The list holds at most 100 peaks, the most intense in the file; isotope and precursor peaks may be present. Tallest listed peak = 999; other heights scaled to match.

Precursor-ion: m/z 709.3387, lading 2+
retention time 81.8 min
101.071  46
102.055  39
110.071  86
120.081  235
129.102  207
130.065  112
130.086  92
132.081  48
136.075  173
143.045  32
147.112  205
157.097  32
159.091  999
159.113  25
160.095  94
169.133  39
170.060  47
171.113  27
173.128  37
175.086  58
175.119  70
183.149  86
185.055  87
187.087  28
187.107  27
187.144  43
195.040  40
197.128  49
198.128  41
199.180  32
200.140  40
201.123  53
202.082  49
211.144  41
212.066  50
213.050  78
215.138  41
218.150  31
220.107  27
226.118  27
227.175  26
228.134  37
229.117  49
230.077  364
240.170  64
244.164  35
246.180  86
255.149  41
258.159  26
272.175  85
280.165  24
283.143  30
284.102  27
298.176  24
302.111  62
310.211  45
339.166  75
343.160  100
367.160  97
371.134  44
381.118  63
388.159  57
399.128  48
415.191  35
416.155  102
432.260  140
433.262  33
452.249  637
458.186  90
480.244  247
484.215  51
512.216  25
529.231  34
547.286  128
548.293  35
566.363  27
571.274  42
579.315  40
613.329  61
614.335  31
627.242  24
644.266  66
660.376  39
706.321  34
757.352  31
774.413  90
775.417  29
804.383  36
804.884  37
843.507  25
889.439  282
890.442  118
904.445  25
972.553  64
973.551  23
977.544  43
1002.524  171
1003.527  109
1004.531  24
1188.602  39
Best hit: DNWLDNIDWVK
Confidence in the match: 99%
PTMs: none | Calculated mass: 1416.6674 Da | Mass error: -3.2 ppm | Intensity explained: 52% | Cleavages seen: 9 of 10 | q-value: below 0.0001 | From protein: CD2 antigen cytoplasmic tail-binding protein 2 homolog (holn1, Q9VKV5) | Residues: 89-99 | Species: Drosophila melanogaster | Measured neutral mass: 1416.663 Da
Fragment ions:
129.102: y1-H2O
130.086: y1-NH3
147.112: y1
159.091: imm. W
160.095: imm. W iso1
200.140: internal NI-CO
201.123: internal LD-CO
202.082: a2
212.066: b2-H2O
213.050: b2-NH3
228.134: internal NI
229.117: internal LD
230.077: b2
246.180: y2
302.111: internal DW
343.160: internal LDN
388.159: a3
399.128: b3-NH3
416.155: b3
432.260: y3
433.262: y3 iso1
458.186: internal DNID
512.216: b4-NH3
547.286: y4
548.293: y4 iso1
627.242: b5-NH3
644.266: b5
660.376: y5
774.413: y6
775.417: y6 iso1
889.439: y7
890.442: y7 iso1
1002.524: y8
1003.527: y8 iso1
1004.531: y8 iso2
1188.602: y9

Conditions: Source species: Drosophila melanogaster. The proteins underwent trypsin digestion. Fragment spectra were generated by HCD and measured on Q Exactive.